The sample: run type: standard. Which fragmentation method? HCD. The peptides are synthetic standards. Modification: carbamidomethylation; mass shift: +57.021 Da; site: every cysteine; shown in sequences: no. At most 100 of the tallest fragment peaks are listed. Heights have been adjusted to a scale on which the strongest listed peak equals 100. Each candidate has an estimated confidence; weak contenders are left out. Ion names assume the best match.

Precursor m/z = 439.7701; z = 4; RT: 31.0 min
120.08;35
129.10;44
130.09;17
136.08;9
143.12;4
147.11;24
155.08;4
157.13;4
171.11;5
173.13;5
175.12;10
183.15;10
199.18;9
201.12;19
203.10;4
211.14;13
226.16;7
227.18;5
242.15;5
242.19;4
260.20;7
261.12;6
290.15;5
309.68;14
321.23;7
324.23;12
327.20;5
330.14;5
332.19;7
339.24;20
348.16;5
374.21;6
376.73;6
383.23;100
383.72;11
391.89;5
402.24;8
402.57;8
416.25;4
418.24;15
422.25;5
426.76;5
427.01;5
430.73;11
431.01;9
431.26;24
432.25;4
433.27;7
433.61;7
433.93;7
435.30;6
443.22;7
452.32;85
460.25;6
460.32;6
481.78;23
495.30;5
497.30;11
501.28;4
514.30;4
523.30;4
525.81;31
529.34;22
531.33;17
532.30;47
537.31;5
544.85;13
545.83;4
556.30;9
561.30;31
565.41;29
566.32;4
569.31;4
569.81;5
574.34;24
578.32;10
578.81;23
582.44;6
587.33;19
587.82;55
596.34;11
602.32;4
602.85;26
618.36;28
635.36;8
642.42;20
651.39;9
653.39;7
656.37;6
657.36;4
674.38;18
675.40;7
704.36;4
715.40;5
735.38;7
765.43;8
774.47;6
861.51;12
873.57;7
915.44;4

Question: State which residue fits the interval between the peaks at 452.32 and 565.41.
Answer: The match is leucine or isoleucine (L/I): gap 113.09, residue mass 113.08.

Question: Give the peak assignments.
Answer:
b4	452.32
y11-NH3++	587.82
y10++	532.30
y1-H2O	129.10
b5	565.41
y1	147.11
y8++	431.26
y9++	481.78
b3	339.24
y11-H2O++	587.33
y1-NH3	130.09
internal PLI	324.23
y8	861.51
y11++	596.34
y2	260.20
b2	226.16
b3-H2O	321.23
y7	774.47
y4	460.32
y8-H2O++	422.25
y10-H2O++	523.30
y2-H2O	242.19

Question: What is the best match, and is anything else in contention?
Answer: KPLILQTTSGEKSLIK, probability 0.99

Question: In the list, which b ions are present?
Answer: b2, b3, b4 and b5.